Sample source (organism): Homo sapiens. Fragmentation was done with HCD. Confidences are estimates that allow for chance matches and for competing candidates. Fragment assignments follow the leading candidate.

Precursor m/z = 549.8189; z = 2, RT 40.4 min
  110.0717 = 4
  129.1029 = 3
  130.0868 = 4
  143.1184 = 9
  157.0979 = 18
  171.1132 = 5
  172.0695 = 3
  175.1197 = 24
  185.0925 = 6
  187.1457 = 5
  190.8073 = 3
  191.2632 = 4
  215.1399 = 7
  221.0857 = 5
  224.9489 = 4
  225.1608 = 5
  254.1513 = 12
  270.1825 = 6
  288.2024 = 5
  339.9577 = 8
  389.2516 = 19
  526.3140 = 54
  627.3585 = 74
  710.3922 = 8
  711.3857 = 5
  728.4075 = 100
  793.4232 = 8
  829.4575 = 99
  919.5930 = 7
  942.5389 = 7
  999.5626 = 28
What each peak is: 175.1197 y1 +R; 288.2024 y2 +L; 389.2516 y3 +T; 526.3140 y4 +H; 627.3585 y5 +T; 728.4075 y6 +T; 829.4575 y7 +T; 942.5389 y8 +L; 999.5626 y9 +G; 157.0979 b2 +VG; 270.1825 b3 +L; 710.3922 b7; 711.3857 y6-NH3; 793.4232 b8-H2O; 129.1029 a2; 143.1184 int. GL-CO; 171.1132 int. GL; 187.1457 int. LT-CO; 215.1399 int. LT; 110.0717 H immonium
Candidate: VGLTTTHTLR
Posterior probability: 99%
Monoisotopic mass: 1097.6193 Da
Mass error: +3.6 ppm
Source protein: EPM2A-interacting protein 1 (EPM2AIP1, Q7L775)
Location: 242-251
Observed mass: 1097.623 Da
Residues whose order the peaks leave open: none